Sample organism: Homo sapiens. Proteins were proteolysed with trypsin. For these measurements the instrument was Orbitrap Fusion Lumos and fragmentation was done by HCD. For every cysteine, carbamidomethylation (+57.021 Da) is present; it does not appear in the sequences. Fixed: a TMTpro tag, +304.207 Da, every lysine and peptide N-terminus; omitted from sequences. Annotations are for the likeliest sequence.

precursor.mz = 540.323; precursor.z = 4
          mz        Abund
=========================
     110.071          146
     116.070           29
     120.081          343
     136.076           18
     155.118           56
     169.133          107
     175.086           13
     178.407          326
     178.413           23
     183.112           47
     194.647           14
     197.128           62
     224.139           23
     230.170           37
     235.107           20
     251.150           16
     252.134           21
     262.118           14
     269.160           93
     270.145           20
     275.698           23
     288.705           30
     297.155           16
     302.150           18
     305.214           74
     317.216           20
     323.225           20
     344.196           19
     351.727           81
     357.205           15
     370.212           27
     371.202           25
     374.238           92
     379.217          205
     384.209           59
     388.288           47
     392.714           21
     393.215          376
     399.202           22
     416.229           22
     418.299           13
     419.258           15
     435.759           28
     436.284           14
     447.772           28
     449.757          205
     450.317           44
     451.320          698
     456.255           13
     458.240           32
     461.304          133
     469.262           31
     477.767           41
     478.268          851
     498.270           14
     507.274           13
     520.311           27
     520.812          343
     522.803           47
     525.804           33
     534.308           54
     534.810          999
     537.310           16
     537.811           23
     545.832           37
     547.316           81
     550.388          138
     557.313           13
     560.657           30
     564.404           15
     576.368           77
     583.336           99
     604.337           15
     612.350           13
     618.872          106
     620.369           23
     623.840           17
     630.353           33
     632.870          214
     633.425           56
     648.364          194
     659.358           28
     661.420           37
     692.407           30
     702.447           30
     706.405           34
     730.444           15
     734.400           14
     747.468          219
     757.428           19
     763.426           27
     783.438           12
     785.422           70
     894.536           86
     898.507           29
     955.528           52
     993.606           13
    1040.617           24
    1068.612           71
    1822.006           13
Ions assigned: H immonium 110.071; F immonium 120.081; int T[Dehydrated]V-CO 155.118; int PV-CO 169.133; int T[Dehydrated]V 183.112; int PV 197.128; int HL 251.150; int FN 262.118; y_2(2+) 275.698; int NT[Dehydrated]V 297.155; intact tag 305.214; y_3(2+) 317.216; int PVF 344.196; y_4(2+) 374.238; b_5-H2O(2+) 384.209; b_5(2+) 393.215; b_2 419.258; y_13(4+) 435.759; y_5(2+) 447.772; b_6(2+) 449.757; y_1 451.320; int PVFN 458.240; b_7-H2O(2+) 469.262; b_7(2+) 478.268; b_8-H2O(2+) 525.804; b_8(2+) 534.810; y_7(2+) 545.832; b_3 547.316; y_2 550.388; b_9(2+) 583.336; a_4 620.369; b_4-H2O 630.353; b_10(2+) 632.870; y_3 633.425; b_4 648.364; b_11(2+) 706.405; y_4-NH3 730.444; y_4 747.468; a_5 757.428; b_12(2+) 763.426; b_5 785.422; y_5 894.536; b_6 898.507; b_7 955.528; y_6 993.606; a_8 1040.617; b_8 1068.612
Putative peptide: GGQTHLGLPVFNT[Dehydrated]VK - fairly high, 90%
Mods: dehydration on T13; Calculated monoisotopic mass: 2157.2556 Da; Explained intensity: 71%; Cleavages seen: 13 of 14; Order not shown by the fragments: G1-G2